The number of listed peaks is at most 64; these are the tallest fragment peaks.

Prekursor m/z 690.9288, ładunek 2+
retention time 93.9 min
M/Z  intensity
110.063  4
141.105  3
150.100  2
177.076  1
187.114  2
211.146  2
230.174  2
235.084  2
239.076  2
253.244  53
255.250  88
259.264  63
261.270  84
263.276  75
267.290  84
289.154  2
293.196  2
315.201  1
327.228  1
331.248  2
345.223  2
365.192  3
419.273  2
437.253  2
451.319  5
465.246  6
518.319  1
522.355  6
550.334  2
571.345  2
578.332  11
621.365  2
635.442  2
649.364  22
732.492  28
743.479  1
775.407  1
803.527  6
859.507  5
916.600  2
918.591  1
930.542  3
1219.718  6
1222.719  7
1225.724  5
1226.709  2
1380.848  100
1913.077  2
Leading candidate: [+304.2071]-C[+57.0215]LAALPK[+304.2071]
Certainty: 90%
Mods: a TMTpro tag on the N-terminus, carbamidomethylation on C1 and a TMTpro tag on K7
Mass error: -1.8 ppm
Share of listed intensity explained: 27%
From protein: Supervillin (Svil, A0A8C2LUD8)
Location: 64-70
What each peak is: y1 451.319; y4 732.492; y5 803.527; y6 916.600; b1 465.246; b2 578.332; b3 649.364; b6 930.542; a1 437.253; a2 550.334; a3 621.365; precursor 1380.848

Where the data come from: The sample originates from Cricetulus griseus. Experimental condition: run type: fraction series; strain: CHO-K1 GS; material: cells; extract: tryptic peptides, high pH reversed-phase fraction; fraction: fraction 4. Proteolysis: trypsin. Measured on timsTOF Pro.